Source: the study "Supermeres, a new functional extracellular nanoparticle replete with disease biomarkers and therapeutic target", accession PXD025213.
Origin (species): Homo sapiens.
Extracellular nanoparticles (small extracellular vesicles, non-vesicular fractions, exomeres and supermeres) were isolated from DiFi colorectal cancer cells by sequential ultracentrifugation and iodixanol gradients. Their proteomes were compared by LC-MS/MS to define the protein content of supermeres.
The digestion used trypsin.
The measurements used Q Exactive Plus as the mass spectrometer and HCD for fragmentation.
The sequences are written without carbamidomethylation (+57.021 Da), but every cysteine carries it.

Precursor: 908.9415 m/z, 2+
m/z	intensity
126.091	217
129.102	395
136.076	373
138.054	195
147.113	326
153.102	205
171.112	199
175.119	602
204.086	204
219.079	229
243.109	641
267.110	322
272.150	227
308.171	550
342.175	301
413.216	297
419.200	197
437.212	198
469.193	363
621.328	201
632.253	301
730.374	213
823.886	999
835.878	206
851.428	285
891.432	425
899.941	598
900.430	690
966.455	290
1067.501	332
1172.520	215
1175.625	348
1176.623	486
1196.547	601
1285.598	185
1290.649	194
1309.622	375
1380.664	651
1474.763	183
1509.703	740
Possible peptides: {"[Acetyl]-KHEAIETDIAAYEER": "85%", "another sequence or form": "15%"}
Modifications: acetylation on the N-terminus | Elemental formula: C78H121N21O29 | Theoretical neutral mass: 1815.8639 Da | Precursor error: +2.5 ppm | Share of listed intensity explained: 56% | Bonds covered: 9 of 14 | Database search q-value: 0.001 | Source protein: Spectrin beta chain, non-erythrocytic 1 (SPTBN1, Q01082) | Observed mass: 1815.868 Da | Order not shown by the fragments: I9-E14
Ion assignments:
- 175.12: y(1)
- 1067.50: y(9)
- 1196.55: y(10)
- 1309.62: y(11)
- 1380.66: y(12)
- 1509.70: y(13)
- 823.89: y(14)^2
- 171.11: b(1)
- 308.17: b(2)
- 437.21: b(3)
- 621.33: b(5)
- 851.43: b(7)
- 966.46: b(8)
- 419.20: b(3)-H2O
- 899.94: parent-H2O^2
- 900.43: parent-NH3^2
- 267.11: int. HE
- 136.08: immonium Y